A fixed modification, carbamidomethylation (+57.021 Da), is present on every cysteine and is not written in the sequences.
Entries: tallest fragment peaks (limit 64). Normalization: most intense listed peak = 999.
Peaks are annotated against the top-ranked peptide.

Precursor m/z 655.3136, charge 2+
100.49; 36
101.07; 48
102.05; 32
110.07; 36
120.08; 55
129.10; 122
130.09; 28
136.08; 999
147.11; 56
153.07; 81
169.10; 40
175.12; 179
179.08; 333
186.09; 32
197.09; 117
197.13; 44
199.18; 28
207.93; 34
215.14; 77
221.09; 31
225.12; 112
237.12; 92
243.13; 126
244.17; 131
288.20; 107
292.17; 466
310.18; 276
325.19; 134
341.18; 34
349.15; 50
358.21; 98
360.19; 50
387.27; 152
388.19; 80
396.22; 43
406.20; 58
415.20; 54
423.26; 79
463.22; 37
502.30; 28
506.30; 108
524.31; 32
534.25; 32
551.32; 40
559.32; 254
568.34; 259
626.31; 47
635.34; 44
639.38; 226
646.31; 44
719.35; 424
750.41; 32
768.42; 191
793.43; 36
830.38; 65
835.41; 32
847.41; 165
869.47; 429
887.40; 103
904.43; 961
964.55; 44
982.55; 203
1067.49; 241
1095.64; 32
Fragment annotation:
m/z 101.07: imm. Q
m/z 136.08: imm. Y
m/z 175.12: y1
m/z 186.09: internal GQ
m/z 215.14: a2
m/z 221.09: internal YG
m/z 225.12: b2-18
m/z 243.13: b2
m/z 288.20: y2
m/z 349.15: internal YGQ
m/z 387.27: y3
m/z 388.19: b3-18
m/z 406.20: b3
m/z 415.20: y7-18^2
m/z 463.22: b4
m/z 502.30: y4
m/z 534.25: y9^2
m/z 559.32: y5
m/z 646.31: p-18^2
m/z 719.35: y6
m/z 830.38: y7-17
m/z 847.41: y7
m/z 887.40: y8-17
m/z 904.43: y8
m/z 1067.49: y9
Putative peptide: [+27.9949]-ITYGQCGDVLR
Estimated confidence: medium
Other possibilities: IT[+27.9949]YGQCGDVLR [very low]
Observed mass: 1308.613 Da

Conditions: Organism: Homo sapiens. Sample conditions: material: right atrium biopsy; clinical group: mitral valve regurgitation; fraction: 8. Digestion enzyme: trypsin. MS instrument: Q Exactive | fragmentation: HCD.